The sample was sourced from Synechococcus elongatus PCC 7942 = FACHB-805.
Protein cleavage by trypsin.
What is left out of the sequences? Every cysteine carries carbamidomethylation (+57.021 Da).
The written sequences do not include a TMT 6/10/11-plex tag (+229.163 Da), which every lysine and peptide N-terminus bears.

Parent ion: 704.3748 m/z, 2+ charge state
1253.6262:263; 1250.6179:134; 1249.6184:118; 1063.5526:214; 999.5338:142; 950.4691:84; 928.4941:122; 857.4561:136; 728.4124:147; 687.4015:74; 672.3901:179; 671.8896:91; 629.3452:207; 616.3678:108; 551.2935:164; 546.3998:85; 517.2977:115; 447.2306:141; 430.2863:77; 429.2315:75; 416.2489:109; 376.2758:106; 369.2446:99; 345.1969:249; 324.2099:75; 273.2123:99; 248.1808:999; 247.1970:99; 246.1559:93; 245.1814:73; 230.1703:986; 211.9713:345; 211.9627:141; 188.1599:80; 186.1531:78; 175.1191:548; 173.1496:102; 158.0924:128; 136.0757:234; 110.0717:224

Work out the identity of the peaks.
175.1191 → y1
246.1559 → y2
551.2935 → y5
447.2306 → y8^2
950.4691 → y9
1063.5526 → y10
345.1969 → b1
629.3452 → b4
728.4124 → b5
857.4561 → b6
928.4941 → b7
999.5338 → b8
158.0924 → y1-NH3
430.2863 → a2
136.0757 → Imm-Y
230.1703 → tag ion

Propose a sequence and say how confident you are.
DLGNVEAAYAR (99%)

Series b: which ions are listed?
b1, b4, b5, b6, b7 and b8.